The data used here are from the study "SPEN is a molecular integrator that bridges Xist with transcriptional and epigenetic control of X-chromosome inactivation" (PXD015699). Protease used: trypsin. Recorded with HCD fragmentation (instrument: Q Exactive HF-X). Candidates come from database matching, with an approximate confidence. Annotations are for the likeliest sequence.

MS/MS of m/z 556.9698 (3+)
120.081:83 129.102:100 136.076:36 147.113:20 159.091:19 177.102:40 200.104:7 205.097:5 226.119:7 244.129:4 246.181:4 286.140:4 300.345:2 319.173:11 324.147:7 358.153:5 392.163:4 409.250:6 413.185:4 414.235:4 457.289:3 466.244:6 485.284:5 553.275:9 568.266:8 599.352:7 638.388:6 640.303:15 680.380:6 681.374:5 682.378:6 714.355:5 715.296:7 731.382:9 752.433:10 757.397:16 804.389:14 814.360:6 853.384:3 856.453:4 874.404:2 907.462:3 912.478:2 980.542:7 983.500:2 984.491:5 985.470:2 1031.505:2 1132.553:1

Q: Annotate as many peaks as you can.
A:
mz,ion
147.113,y1
246.181,y2
638.388,y5
752.433,y6
980.542,y8
714.355,y12++
414.235,b4
804.389,b7
129.102,y1-H2O
286.140,int(LGD)
120.081,imm. F
136.076,imm. Y

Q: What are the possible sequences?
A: KLGDFQDLNTKYVK
Estimated confidence: high

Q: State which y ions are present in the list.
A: y1, y2, y5, y6, y8 and y12.

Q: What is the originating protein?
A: Transcription factor CP2-like protein 1 (Tfcp2l1, Q3UNW5), residues 84 to 97.

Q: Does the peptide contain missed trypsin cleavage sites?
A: Cleavage did not occur after K1 and K11; the total is 2.

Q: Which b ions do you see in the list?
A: b4 and b7.